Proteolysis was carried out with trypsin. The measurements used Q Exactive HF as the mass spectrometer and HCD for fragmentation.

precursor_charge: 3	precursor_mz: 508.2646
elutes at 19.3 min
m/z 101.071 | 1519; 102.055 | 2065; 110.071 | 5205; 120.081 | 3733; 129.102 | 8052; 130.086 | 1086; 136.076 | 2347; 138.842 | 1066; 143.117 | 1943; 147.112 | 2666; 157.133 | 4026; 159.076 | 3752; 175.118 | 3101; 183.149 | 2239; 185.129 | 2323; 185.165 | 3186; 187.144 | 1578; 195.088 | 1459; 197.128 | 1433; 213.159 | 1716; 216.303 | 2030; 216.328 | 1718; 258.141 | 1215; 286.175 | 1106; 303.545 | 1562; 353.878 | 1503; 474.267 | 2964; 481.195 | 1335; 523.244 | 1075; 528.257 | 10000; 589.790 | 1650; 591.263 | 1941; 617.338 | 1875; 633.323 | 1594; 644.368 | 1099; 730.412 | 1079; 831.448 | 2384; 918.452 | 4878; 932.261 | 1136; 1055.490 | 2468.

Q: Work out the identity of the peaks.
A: 175.118 -> y1 +R | 474.267 -> y4 +GLE | 644.368 -> y6 +GI | 918.452 -> y9 +GGC(+57.02) | 1055.490 -> y10 +H | 528.257 -> y10++ | 633.323 -> y12++ +PI | 159.076 -> b2 +TG | 258.141 -> b3 +V | 102.055 -> imm. E | 110.071 -> imm. H

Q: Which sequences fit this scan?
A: TGVPIHGGC(+57.02)GIGLER [99%]

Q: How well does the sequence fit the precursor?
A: Taking 508.2647 as the calculated m/z, the error equals -0.1 ppm.

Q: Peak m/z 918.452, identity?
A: Assignment for m/z 918.452: y9, i.e. the last 9 residues (GGCGIGLER), charge 1+.

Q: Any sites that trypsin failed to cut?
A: Zero.